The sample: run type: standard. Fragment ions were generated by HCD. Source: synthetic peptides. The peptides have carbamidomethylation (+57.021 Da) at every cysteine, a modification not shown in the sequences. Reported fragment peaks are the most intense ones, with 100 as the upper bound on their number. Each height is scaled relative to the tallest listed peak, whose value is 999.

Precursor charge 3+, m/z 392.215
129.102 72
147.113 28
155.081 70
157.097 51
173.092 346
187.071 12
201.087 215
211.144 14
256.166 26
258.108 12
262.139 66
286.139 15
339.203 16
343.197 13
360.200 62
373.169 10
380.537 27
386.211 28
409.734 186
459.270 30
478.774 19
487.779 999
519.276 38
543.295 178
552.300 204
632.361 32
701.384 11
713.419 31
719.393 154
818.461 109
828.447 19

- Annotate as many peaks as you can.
  y1 +K	147.113
y2 +D	262.139
y4 +KE	519.276
y5 +I	632.361
y6 +S	719.393
y6^2	360.200
y7 +V	818.461
y7^2	409.734
y8^2 +V	459.270
y9^2 +G	487.779
y10^2 +E	552.300
b2 +AE	201.087
b3 +G	258.108
y1-H2O	129.102
y3-H2O	373.169
y6-H2O	701.384
y9-H2O^2	478.774
y10-H2O^2	543.295
a2	173.092
prec-H2O^3	386.211
int(GV)	157.097
int(EG)	187.071
int(GVV)	256.166
int(EGV)	286.139
int(GVVS)	343.197

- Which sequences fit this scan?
  AEGVVSIKEDK
Certainty: 0.99

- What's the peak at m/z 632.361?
  That's y5 at m/z 632.361, in other words the last 5 residues (IKEDK), charge 1+.